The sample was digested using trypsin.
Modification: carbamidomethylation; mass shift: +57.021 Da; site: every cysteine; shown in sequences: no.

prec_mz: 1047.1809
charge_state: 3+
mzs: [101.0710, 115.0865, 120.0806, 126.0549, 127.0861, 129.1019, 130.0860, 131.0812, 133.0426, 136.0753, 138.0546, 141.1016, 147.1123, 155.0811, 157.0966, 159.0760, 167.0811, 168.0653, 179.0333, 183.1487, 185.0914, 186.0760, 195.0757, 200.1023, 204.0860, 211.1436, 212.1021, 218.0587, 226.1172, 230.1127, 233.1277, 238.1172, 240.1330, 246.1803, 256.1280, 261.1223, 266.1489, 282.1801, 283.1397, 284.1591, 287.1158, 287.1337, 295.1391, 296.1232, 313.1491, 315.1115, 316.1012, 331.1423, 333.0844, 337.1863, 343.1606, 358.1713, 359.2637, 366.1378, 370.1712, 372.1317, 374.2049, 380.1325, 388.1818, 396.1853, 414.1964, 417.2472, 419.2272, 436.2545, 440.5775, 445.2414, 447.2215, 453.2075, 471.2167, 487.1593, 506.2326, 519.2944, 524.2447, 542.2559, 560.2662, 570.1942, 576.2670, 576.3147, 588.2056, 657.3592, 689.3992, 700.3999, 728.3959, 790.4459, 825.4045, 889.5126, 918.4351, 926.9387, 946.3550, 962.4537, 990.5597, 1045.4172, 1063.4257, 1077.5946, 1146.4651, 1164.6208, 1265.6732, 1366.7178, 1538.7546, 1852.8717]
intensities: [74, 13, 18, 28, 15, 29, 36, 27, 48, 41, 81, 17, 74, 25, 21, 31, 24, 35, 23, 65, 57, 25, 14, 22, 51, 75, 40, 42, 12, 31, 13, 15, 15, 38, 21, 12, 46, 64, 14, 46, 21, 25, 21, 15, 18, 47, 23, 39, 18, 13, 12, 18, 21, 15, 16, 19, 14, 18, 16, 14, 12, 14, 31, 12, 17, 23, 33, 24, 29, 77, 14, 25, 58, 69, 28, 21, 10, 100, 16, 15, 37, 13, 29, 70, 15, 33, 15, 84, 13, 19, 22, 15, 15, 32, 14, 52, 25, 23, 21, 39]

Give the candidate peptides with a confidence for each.
SAQTTAPSVYPLAPGCGDTTSSTVTLGCLVK
How sure: very high
Not ruled out: none close

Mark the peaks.
576.3147  y5
926.9387  y18^2+
487.1593  internal PGCGD
101.0710  immonium Q
147.1123  y1
790.4459  y7
542.2559  b6-18
282.1801  internal PLA
1164.6208  y11
133.0426  immonium C(cam)
315.1115  internal PGC
266.1489  internal PSV-18
284.1591  internal PSV
136.0753  immonium Y
1852.8717  y18
331.1423  internal LGC
246.1803  y2
689.3992  y6
130.0860  y1-17
447.2215  internal PSVY
889.5126  y8
1077.5946  y10
159.0760  b2
129.1019  y1-18
471.2167  b5-18
560.2662  b6
131.0812  a2
1265.6732  y12
519.2944  y4
287.1337  b3
445.2414  internal YPLA
1366.7178  y13
990.5597  y9
359.2637  y3
1538.7546  y15
256.1280  internal APS
962.4537  y19^2+
372.1317  internal PGCG
333.0844  internal CGD
588.2056  internal PGCGDT
388.1818  b4
370.1712  b4-18
825.4045  b9-18
657.3592  internal PSVYPL
238.1172  internal APS-18
374.2049  internal YPL
436.2545  y8-18^2+
226.1172  internal APG